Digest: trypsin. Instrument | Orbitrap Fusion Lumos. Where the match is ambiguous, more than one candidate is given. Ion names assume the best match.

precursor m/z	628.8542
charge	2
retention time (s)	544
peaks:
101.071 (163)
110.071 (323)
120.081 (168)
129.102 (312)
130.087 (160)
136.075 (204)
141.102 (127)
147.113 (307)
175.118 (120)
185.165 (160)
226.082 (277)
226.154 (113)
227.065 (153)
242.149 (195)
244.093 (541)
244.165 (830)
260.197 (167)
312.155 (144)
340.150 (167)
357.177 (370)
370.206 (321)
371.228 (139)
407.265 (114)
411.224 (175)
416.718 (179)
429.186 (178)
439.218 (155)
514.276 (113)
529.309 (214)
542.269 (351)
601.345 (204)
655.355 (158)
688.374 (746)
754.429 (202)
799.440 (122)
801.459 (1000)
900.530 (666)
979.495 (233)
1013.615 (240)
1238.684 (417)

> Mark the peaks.
y(1) at 147.113; y(2) at 260.197; y(3) at 407.265; y(5) at 601.345; y(6) at 688.374; y(7) at 801.459; y(8) at 900.530; y(9) at 1013.615; b(2) at 244.093; b(3) at 357.177; y(1)-H2O at 129.102; y(1)-NH3 at 130.087; b(2)-H2O at 226.082; b(2)-NH3 at 227.065; b(3)-NH3 at 340.150; b(4)-NH3 at 439.218; b(8)-H2O++ at 416.718; b(9)-H2O at 979.495; a(1) at 101.071; SGHF internal at 429.186; imm(H) at 110.071; imm(F) at 120.081

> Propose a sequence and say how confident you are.
QDIVLSGHFIK [99%]

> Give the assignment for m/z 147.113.
m/z 147.113 is labelled y(1), which refers to the last residue (K), charge 1+.

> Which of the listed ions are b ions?
b2 and b3.

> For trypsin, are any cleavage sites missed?
No missed sites.

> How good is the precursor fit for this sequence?
theoretical_mz=628.8535; error=+1.1 ppm.